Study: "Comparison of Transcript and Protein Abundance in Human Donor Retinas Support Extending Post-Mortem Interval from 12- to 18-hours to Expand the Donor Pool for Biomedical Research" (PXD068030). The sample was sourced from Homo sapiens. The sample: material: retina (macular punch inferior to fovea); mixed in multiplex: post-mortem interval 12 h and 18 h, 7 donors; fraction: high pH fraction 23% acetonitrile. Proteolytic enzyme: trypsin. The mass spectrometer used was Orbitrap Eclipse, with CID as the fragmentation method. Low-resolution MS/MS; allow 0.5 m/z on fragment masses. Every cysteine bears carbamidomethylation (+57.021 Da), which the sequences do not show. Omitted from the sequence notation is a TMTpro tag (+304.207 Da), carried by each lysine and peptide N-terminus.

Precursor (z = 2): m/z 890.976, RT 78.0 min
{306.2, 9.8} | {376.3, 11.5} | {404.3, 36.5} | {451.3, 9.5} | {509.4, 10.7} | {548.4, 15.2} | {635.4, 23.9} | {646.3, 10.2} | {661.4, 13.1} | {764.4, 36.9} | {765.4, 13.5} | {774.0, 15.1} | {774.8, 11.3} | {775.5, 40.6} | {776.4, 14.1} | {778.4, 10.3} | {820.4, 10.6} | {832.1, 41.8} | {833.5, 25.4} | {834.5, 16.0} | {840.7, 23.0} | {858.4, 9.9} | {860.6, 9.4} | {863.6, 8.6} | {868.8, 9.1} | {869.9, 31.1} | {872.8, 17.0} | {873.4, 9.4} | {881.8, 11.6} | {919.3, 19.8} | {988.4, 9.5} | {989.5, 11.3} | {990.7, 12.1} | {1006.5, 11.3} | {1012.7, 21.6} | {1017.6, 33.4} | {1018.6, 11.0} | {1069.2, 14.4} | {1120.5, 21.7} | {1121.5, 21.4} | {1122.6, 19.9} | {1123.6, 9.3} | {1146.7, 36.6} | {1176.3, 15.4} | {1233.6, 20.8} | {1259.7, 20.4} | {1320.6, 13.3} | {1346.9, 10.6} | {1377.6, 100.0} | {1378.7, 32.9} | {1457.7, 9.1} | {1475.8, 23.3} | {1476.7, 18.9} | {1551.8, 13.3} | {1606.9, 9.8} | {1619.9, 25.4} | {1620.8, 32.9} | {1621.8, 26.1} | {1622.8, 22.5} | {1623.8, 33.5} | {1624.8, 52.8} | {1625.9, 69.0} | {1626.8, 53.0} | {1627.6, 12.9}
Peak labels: 306.2 -> y2 +MR, 635.4 -> y5 +LSE, 764.4 -> y6 +E, 1006.5 -> y8 +LE, 1120.5 -> y9 +N, 1233.6 -> y10 +L, 1320.6 -> y11 +S, 1377.6 -> y12 +G, 404.3 -> b1 +V, 548.4 -> b3 +GS, 661.4 -> b4 +L, 775.5 -> b5 +N, 1017.6 -> b7 +LE, 1146.7 -> b8 +E, 1259.7 -> b9 +L, 1346.9 -> b10 +S, 1475.8 -> b11 +E, 1606.9 -> b12 +M, 989.5 -> y8-NH3, 376.3 -> a1, 881.8 -> prec-H2O++, 765.4 -> y6 iso1, 776.4 -> b5 iso1, 1018.6 -> b7 iso1, 1378.7 -> y12 iso1, 1476.7 -> b11 iso1
What it could be:
- VGSLNLEELSEMR (99%)
Chemical formula: C69[13C]7H130N18[15N]2O26S; Intensity explained: 44%; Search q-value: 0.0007; Protein match: Protein OS-9 (OS9, Q13438); Species: Homo sapiens; Observed mass: 1779.937 Da